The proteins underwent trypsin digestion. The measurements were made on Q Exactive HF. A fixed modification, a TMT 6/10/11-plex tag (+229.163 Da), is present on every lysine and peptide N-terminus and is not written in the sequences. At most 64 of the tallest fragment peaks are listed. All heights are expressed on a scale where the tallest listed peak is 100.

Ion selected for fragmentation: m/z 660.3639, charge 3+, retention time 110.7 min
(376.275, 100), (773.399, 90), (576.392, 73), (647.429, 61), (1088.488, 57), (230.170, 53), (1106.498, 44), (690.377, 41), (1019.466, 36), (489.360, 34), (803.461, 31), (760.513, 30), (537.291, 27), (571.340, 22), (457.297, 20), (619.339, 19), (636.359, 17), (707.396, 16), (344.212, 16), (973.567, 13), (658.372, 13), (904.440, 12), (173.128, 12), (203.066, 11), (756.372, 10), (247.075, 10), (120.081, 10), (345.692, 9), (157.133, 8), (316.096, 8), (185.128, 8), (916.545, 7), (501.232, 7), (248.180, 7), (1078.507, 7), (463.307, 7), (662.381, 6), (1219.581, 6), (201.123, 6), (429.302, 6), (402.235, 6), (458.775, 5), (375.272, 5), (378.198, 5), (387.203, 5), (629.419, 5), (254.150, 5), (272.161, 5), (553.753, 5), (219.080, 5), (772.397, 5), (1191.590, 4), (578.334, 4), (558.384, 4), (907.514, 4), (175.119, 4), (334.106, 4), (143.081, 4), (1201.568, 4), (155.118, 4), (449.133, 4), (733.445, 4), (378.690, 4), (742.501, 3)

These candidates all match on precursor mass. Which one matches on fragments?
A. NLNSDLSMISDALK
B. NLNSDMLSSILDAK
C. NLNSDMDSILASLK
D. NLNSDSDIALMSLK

Final answer: C, NLNSDMDSILASLK. Match counts for b and y ions: 7 for A, 8 for B, 14 for C and 8 for D.

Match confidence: 99%
Fragment annotation: 376.28 -> y1 | 489.36 -> y2 | 576.39 -> y3 | 647.43 -> y4 | 760.51 -> y5 | 344.21 -> b1 | 457.30 -> b2 | 571.34 -> b3 | 658.37 -> b4 | 773.40 -> b5 | 904.44 -> b6 | 1019.47 -> b7 | 1106.50 -> b8 | 1219.58 -> b9 | 558.38 -> y3-H2O | 629.42 -> y4-H2O | 742.50 -> y5-H2O | 756.37 -> b5-NH3 | 1088.49 -> b8-H2O | 1201.57 -> b9-H2O | 429.30 -> a2 | 1078.51 -> a8 | 1191.59 -> a9 | 157.13 -> int(LA-CO) | 173.13 -> int(SI-CO) | 185.13 -> int(LA) | 201.12 -> int(SI) | 203.07 -> int(SD) | 219.08 -> int(DM-CO) | 247.08 -> int(DM) | 254.15 -> int(LAS-H2O) | 272.16 -> int(LAS) | 316.10 -> int(SDM-H2O) | 334.11 -> int(SDM) | 449.13 -> int(SDMD) | 230.17 -> whole tag